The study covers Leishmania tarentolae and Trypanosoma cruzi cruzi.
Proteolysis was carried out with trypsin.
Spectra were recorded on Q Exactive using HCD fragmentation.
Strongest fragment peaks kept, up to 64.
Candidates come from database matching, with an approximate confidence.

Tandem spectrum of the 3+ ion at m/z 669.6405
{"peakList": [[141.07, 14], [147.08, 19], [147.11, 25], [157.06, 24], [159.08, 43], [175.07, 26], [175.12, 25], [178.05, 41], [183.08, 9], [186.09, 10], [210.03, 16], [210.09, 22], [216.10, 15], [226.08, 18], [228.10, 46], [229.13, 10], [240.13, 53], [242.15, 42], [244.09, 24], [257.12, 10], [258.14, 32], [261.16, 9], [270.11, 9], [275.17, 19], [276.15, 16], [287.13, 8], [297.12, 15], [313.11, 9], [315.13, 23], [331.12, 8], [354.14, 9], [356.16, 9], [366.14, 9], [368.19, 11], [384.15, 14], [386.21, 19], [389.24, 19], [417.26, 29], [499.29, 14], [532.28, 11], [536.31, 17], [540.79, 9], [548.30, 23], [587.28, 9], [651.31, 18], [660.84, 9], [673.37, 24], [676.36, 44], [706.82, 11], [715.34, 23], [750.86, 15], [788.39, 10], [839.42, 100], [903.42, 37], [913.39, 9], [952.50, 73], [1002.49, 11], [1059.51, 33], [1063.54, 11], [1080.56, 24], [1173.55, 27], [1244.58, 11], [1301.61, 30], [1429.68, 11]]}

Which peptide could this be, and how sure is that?
1) ASSSSSAGAGANGVDDHFLEK (99%)

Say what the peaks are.
b(3)-18 at 228.10, b(2) at 159.08, y(7) at 903.42, y(9) at 1059.51, y(2)-18 at 258.14, y(12) at 1301.61, y(10) at 1173.55, y(1) at 147.11, y(5) at 673.37, y(14)(2+) at 715.34, b(4)-18 at 315.13, y(3) at 389.24, y(12)(2+) at 651.31, y(4) at 536.31, y(2) at 276.15, SAG internal at 216.10, y(15)(2+) at 750.86, b(2)-18 at 141.07, y(14) at 1429.68, y(8) at 1002.49, y(14)-17(2+) at 706.82, y(11) at 1244.58, AGAG internal at 257.12, GAG internal at 186.09, y(6) at 788.39, y(10)(2+) at 587.28, SAGA internal at 287.13

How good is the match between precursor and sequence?
The theoretical m/z is 669.6399, which gives an error of +1.0 ppm.

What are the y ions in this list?
y1, y2, y3, y4, y5, y6, y7, y8, y9, y10, y11, y12, y14 and y15.